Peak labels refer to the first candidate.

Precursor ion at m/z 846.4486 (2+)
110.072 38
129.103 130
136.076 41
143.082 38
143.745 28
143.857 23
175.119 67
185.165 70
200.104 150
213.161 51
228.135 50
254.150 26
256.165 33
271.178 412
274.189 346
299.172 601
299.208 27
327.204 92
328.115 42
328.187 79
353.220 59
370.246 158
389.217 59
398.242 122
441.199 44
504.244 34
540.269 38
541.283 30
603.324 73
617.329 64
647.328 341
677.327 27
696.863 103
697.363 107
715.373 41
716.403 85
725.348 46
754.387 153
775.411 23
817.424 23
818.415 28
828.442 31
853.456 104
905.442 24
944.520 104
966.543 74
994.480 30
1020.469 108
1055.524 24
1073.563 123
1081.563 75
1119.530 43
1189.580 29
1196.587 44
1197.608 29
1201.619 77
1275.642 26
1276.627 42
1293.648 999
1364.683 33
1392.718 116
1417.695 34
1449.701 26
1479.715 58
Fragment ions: 175.119 y1 +R | 274.189 y2 +V | 389.217 y3 +D | 504.244 y4 +D | 617.329 y5 +L | 754.387 y6 +H | 853.456 y7 +V | 966.543 y8 +I | 1081.563 y9 +D | 541.283 y9++ | 1196.587 y10 +D | 1293.648 y11 +P | 647.328 y11++ | 1392.718 y12 +V | 696.863 y12++ | 143.082 b2 +AA | 200.104 b3 +G | 299.172 b4 +V | 398.242 b5 +V | 725.348 b8 +PDD | 1417.695 b14 | 1275.642 y11-H2O | 1276.627 y11-NH3 | 271.178 a4 | 370.246 a5 | 185.165 IV-CO internal | 213.161 IV internal | 228.135 AGV internal | 256.165 GVV internal | 327.204 AGVV internal | 328.115 PDD internal | 328.187 DIV internal | 353.220 GVVP internal | 441.199 PDDI internal | 540.269 PDDIV internal | 677.327 PDDIVH internal | 110.072 imm. H | 697.363 y12++ iso1
Call: AAGVVPDDIVHLDDVR selected as M+1
P(correct): 90%
Alternative assignments: -
Modified residues: none
Theoretical neutral mass: 1689.8686 Da
Explained intensity: 79%
Cleavages seen: 14 of 15
Neutral mass: 1690.883 Da (M+1 peak)

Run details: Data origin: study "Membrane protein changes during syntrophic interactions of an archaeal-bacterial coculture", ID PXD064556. The study covers Nitratidesulfovibrio vulgaris str. Hildenborough and Methanococcus maripaludis S2. Sample details: material: whole cells; medium: CCMA medium, anaerobic, 37 °C; time: stationary phase. The protease here was trypsin. The measurements used Orbitrap Exploris 480 as the mass spectrometer and HCD for fragmentation.